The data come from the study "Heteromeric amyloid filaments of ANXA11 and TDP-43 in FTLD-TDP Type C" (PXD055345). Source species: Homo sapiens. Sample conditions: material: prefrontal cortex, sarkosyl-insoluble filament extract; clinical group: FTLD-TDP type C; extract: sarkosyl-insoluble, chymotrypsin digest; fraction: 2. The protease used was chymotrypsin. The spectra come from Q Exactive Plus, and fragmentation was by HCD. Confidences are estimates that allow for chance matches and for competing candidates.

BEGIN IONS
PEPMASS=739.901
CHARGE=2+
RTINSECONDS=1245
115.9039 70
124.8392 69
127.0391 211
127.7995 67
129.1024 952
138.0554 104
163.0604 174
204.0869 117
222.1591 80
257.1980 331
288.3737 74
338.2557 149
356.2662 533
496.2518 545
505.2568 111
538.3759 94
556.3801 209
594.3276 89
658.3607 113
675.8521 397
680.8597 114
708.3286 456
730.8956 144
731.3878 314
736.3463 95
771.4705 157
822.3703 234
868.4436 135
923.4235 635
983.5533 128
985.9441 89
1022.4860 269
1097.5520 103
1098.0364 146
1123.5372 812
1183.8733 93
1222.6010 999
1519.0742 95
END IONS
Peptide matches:
1. KKVTVTNPDTGRY [near certain, 99%]
Mods: none | Backbone bonds with an ion: 8 of 12 | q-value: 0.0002 | Source protein: Contactin-1 (CNTN1, Q12860) | Neutral mass: 1477.787 Da | Order not fixed by the main ion series: P8-D9, T10-Y13
Peak labels: 1222.6010: y11, 1123.5372: y10, 923.4235: y8, 496.2518: y4, 356.2662: b3, 708.3286: y6, 675.8521: y12++, 257.1980: b2, 731.3878: p-NH3++, 1022.4860: y9, 822.3703: y7, 556.3801: b5, 771.4705: b7, 338.2557: b3-H2O, 730.8956: p-H2O++, 983.5533: b9, 538.3759: b5-H2O